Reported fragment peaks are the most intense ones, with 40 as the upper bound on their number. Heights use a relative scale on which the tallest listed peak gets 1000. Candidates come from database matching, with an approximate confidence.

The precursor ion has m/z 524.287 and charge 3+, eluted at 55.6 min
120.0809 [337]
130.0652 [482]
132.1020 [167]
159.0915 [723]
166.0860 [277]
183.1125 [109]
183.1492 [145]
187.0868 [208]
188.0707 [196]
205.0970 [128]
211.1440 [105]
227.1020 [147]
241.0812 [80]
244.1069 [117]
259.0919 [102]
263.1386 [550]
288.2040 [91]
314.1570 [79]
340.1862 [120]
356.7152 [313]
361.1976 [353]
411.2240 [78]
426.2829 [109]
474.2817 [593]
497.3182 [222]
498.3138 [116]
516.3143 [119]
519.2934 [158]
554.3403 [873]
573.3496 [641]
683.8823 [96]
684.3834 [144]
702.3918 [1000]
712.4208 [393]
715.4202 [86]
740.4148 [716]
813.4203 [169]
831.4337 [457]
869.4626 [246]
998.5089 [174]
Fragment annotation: {"120.0809": "b2-NH3++", "159.0915": "W immonium", "187.0868": "y1-H2O", "205.0970": "y1", "241.0812": "int EE-H2O", "244.1069": "int GW", "259.0919": "int EE", "361.1976": "y2", "426.2829": "b4", "474.2817": "y3", "497.3182": "b5", "554.3403": "b6", "573.3496": "y4", "683.8823": "b12++", "684.3834": "y5-H2O", "702.3918": "y5", "712.4208": "a7", "740.4148": "b7", "813.4203": "y6-H2O", "831.4337": "y6", "869.4626": "b8", "998.5089": "b9"}
Peptide call: VRAVAGWEEVLRW
Posterior probability: 0.99
PTMs: none
Calculated monoisotopic mass: 1569.8416 Da
Source protein: ATP-dependent RNA helicase DHX30 (DHX30, Q7L2E3)
Organism: Homo sapiens
Observed mass: 1569.839 Da
Residues whose order the peaks leave open: V1-V4

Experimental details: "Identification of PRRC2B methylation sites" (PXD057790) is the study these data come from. Sample: Homo sapiens. The study asks whether arginines in the RG-rich regions of the human RNA-binding protein PRRC2B are methylated. HA-tagged PRRC2B was immunoprecipitated from transfected HEK 293T cells, digested with chymotrypsin and analysed by LC-MS/MS to map methylated arginines. Anti-HA immunoprecipitation from HEK 293T cells; S-trap digestion with chymotrypsin, reduction and alkylation, Oasis HLB cleanup; nanoAcquity nanoLC on Q Exactive Plus, DDA Top10; Proteome Discoverer search for arginine methylation. Sample conditions: strain: HEK 293T; extract: chymotrypsin digest. Protein digestion was performed with chymotrypsin. The experiment used HCD for fragmentation.